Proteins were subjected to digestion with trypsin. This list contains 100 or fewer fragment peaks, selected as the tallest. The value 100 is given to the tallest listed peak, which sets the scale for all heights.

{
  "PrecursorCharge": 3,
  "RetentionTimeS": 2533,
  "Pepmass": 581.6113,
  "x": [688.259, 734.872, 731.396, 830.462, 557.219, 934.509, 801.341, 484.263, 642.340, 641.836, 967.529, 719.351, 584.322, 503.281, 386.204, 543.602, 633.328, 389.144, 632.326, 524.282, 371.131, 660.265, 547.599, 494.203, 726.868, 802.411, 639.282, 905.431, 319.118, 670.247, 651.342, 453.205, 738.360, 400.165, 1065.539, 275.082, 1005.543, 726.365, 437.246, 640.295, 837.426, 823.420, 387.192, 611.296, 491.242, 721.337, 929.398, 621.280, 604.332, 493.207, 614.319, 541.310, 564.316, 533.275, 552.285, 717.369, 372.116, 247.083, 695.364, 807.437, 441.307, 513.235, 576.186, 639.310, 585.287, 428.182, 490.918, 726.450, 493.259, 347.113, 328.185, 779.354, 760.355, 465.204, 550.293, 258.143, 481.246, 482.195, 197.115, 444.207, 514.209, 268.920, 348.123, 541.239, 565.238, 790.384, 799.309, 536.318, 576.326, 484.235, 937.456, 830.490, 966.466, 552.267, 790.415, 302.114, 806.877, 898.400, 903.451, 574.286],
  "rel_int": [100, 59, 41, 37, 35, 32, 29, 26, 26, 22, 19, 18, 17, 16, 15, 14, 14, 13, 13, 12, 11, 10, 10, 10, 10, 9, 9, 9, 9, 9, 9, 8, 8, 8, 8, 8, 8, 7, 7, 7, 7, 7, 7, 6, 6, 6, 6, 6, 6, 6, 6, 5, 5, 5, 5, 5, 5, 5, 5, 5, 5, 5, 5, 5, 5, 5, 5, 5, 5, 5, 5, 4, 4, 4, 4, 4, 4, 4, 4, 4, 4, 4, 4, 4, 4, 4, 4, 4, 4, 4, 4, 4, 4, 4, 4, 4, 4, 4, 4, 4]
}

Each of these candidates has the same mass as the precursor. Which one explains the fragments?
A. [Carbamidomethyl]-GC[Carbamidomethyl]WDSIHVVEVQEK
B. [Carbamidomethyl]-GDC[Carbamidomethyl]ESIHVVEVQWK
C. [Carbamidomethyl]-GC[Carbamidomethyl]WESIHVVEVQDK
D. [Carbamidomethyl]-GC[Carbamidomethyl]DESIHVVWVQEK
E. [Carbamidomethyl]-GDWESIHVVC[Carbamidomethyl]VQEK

Choice A, [Carbamidomethyl]-GC[Carbamidomethyl]WDSIHVVEVQEK.

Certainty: 85%
Assignments:
- a2, 247.08
- y2-18, 258.14
- b2, 275.08
- internal-VVE, 328.19
- y3-18, 386.20
- y3-17, 387.19
- internal-WDS, 389.14
- y8^2, 484.26
- y4, 503.28
- b4, 576.19
- y10^2, 584.32
- y5-18, 614.32
- y5, 632.33
- y11-17^2, 633.33
- y11^2, 641.84
- y11^2 13C, 642.34
- y12-17^2, 726.37
- y12-17^2 13C, 726.87
- y6, 731.40
- y12^2, 734.87
- y7, 830.46
- y8, 967.53